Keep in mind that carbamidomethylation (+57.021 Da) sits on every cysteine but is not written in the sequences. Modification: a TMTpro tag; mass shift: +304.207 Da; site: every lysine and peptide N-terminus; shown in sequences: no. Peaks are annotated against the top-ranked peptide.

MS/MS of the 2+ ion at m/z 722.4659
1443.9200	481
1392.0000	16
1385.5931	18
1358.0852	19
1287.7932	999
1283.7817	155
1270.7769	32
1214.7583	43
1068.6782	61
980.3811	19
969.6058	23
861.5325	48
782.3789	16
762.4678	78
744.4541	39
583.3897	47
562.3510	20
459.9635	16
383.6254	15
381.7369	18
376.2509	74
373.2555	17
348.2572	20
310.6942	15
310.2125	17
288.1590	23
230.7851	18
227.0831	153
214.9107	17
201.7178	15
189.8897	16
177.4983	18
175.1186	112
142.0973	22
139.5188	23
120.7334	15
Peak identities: y1 = 175.1186 | y3 = 373.2555 | y5 = 583.3897 | y9 = 969.6058 | y10 = 1068.6782 | b1 = 376.2509 | b3 = 562.3510 | b5 = 762.4678 | b6 = 861.5325 | b5-H2O = 744.4541 | a1 = 348.2572 | p = 1443.9200
Peptide call: AVSLSVPLVVR
Reliability: 99%
Modified residues: only the fixed ones
Molecular formula: C60[13C]7H119N15[15N]2O17
Monoisotopic mass: 1442.9145 Da
Error: +1.9 ppm
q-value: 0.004
Measured neutral mass: 1442.917 Da
Order not shown by the fragments: L4-S5, P7-L8

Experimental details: Proteolysis was carried out with trypsin. The mass spectrometer was Orbitrap Exploris 480. Peaks come from MaxQuant's processed lists, in which most multiply charged fragments are given as 1+.